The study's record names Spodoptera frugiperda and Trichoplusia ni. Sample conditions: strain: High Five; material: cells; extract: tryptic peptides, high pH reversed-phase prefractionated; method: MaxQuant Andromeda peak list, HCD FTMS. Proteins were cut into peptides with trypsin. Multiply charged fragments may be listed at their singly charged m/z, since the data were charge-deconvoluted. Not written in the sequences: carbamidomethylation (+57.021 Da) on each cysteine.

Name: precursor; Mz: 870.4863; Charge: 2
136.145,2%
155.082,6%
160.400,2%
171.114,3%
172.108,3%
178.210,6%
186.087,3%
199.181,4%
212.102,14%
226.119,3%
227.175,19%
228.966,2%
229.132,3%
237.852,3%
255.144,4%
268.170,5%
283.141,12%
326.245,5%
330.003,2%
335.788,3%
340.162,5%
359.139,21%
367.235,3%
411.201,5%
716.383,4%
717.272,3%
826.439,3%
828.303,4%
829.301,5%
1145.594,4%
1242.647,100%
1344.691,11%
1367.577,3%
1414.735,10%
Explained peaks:
1145.594: y11
1242.647: y12
1414.735: y14
227.175: b2
326.245: b3
199.181: a2
171.114: VA internal
186.087: AN internal
Proposed peptide: ILVATPSNSAANLIAER
Match confidence: strong, 90%
Mods: none
Calculated mass: 1738.9577 Da
Error: +0.2 ppm
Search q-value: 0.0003
Protein match: RNA helicase (LOC113496546, A0A7E5VTD7)
Location: 710-726
Precursor neutral mass: 1738.958 Da